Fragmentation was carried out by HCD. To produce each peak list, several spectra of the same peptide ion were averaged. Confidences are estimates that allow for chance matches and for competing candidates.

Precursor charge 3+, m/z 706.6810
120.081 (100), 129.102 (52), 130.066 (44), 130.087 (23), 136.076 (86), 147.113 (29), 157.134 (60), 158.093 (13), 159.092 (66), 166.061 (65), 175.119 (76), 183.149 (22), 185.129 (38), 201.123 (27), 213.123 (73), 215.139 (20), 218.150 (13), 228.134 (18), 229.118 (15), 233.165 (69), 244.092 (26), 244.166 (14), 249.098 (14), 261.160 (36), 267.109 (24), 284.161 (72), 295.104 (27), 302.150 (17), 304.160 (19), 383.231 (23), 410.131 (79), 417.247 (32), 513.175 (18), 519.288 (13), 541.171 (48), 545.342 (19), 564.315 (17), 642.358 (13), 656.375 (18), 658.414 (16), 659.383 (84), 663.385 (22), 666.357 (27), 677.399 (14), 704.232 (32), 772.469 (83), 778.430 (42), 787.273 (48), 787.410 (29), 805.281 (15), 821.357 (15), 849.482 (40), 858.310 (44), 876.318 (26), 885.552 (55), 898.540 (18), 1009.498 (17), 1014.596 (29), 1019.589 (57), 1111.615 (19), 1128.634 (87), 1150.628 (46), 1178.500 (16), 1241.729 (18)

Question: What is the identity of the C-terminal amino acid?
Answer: Arginine, i.e. R.

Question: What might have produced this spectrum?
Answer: HEDMY(+28.99)TAINELINKLER
P(correct): 99%

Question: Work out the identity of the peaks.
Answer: Y immonium at 136.076, y1-NH3 at 158.093, y1 at 175.119, b2-H2O at 249.098, b2 at 267.109, y2 at 304.160, y3 at 417.247, b4 at 513.175, y4 at 545.342, y5-NH3 at 642.358, y5 at 659.383, y6 at 772.469, y7 at 885.552, y8 at 1014.596, y9-NH3 at 1111.615, y9 at 1128.634, y10 at 1241.729